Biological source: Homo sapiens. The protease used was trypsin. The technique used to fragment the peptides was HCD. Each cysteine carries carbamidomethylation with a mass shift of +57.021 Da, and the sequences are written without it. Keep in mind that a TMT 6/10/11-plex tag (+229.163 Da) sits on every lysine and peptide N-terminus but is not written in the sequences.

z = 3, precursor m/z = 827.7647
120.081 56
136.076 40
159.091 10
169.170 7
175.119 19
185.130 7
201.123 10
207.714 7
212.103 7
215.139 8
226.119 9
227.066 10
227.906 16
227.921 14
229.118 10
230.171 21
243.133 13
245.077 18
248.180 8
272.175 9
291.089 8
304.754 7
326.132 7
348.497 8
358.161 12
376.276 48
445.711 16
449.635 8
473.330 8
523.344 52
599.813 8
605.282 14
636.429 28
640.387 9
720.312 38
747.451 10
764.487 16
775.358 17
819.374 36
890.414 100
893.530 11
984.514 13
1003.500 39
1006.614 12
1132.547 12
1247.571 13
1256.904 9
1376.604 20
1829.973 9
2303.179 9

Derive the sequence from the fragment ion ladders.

Given a precursor m/z of 827.7647 and a charge of 3+, the neutral mass equals 2480.272 Da.

y series, reading in from the C-terminus, initial value water plus a proton (19.018):
y1 376.276: +357.258 = K(+229.16)
y2 523.344: +147.068 = F
y3 636.429: +113.085 = L/I
y4 764.487: +128.058 = Q
y5 893.530: +129.043 = E
y6 1006.614: +113.084 = L/I
Difference between MH+ and the last y ion: 1474.67 = residues left unassigned

Take a proton (1.007) as the start and read the b series from the N-terminus:
b(n) 605.282: +604.275 = residues left unassigned
b(n) 720.312: +115.030 = D
b(n) 819.374: +99.062 = V
b(n) 890.414: +71.040 = A
b(n) 1003.500: +113.086 = L/I
b(n) 1132.547: +129.047 = E
b(n) 1247.571: +115.024 = D
b(n) 1376.604: +129.033 = E

Between the cleavages of b 1376.604 and y 1006.614, by the precursor mass: 99.07 = V

Putting the steps together: [604.275]DVALEDEVLEQLFK. This is not a full sequence. L = Leu or Ile.

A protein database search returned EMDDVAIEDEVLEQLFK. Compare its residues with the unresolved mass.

(+229.16)-EMD weighs 604.273, for the gap of 604.275.
Calculated mass 2480.276 Da; observed 2480.272 Da.

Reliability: 0.99
Identified fragments: 120.081 is immonium F | 185.130 is AI internal | 201.123 is EV-CO internal | 215.139 is IE-CO internal | 227.066 is ED-H2O internal | 229.118 is EV internal | 230.171 is intact tag | 243.133 is IE internal | 245.077 is ED internal | 358.161 is IED internal | 376.276 is y1 | 523.344 is y2 | 605.282 is b3 | 636.429 is y3 | 720.312 is b4 | 764.487 is y4 | 819.374 is b5 | 890.414 is b6 | 893.530 is y5 | 1003.500 is b7 | 1006.614 is y6 | 1132.547 is b8 | 1247.571 is b9 | 1376.604 is b10